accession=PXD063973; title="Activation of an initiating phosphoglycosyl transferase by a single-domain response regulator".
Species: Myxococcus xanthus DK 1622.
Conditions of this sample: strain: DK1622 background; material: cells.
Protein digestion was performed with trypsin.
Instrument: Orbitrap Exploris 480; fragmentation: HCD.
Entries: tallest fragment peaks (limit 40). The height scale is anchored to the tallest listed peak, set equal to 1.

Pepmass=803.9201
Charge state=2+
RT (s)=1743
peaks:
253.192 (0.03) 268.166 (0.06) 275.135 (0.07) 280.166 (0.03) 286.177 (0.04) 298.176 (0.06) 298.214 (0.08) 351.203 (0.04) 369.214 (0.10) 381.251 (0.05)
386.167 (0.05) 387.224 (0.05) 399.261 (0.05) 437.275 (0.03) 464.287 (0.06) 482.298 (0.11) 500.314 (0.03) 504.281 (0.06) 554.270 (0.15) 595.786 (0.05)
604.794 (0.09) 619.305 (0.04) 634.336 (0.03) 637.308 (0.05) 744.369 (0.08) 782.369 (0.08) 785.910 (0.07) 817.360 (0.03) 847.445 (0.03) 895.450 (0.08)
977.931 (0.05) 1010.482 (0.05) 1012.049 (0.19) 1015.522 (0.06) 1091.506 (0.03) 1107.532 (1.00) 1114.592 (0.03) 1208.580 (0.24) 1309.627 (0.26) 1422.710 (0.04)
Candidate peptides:
  LALTTPDIYDTVER: 99%
Calculated monoisotopic mass: 1605.8250 Da; Mass error: +0.4 ppm; Intensity explained: 70%; From protein: 4-hydroxyphenylpyruvate dioxygenase (hppD, Q1D8M0); Residues: 242-255; Organism: Myxococcus xanthus; Neutral mass: 1605.826 Da
Matched peaks:
- y4, 504.281
- y5 +D, 619.305
- y6 +Y, 782.369
- y7 +I, 895.450
- y8 +D, 1010.482
- y9 +P, 1107.532
- y9²⁺, 554.270
- y10 +T, 1208.580
- y10²⁺, 604.794
- y11 +T, 1309.627
- y12 +L, 1422.710
- b3 +LAL, 298.214
- b4 +T, 399.261
- y10-H2O²⁺, 595.786
- b4-H2O, 381.251
- b5-H2O, 482.298
- internal-ALT-H2O, 268.166
- internal-ALT, 286.177
- internal-ALTT, 387.224